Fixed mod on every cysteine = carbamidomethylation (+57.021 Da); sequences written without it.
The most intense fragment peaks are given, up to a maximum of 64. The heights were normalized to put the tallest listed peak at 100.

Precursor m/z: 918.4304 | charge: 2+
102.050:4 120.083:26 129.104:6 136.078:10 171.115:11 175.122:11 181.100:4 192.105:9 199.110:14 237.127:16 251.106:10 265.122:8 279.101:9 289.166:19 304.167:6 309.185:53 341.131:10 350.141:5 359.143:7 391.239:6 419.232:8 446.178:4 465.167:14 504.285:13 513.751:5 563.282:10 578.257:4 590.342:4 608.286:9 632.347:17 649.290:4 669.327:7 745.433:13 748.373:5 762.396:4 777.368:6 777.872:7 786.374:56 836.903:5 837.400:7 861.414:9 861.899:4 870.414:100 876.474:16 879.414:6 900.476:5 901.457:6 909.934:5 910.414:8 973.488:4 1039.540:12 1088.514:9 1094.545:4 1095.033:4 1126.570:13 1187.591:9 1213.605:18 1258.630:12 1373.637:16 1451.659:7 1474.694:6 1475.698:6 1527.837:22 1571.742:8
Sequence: YTPTCSSYMIQSIER, firm
Modifications: only the fixed ones | Elemental formula: C78H122N20O27S2 | Error: +12.7 ppm | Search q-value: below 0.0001 | Measured neutral mass: 1834.846 Da | Stretches of unproven order: S12-I13
Interpreted peaks: [(136.08, "immonium Y"), (175.12, "y1"), (237.13, "a2"), (265.12, "b2"), (304.17, "y2"), (341.13, "int(PTC-18)"), (359.14, "int(PTC)"), (446.18, "int(PTCS)"), (504.29, "y4"), (632.35, "y5"), (745.43, "y6"), (777.37, "y13-18(2+)"), (777.87, "y13-18(2+) 13C"), (786.37, "y13(2+)"), (836.90, "y14(2+)"), (837.40, "y14(2+) 13C"), (876.47, "y7"), (1039.54, "y8"), (1126.57, "y9"), (1213.61, "y10"), (1373.64, "y11"), (1474.69, "y12"), (1475.70, "y12 13C"), (1571.74, "y13")]

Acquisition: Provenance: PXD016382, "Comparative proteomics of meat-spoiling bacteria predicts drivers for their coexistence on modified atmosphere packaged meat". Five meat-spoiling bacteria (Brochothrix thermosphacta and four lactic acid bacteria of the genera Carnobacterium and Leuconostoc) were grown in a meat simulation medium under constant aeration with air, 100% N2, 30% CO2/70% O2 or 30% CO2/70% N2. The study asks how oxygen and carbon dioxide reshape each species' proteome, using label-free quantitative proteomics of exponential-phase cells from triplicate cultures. Conditions of this sample: material: bacterial cells; medium: meat simulation medium; time: exponential growth phase. Protein digestion was performed with trypsin. The mass spectrometer used was Q Exactive HF-X, with HCD as the fragmentation method.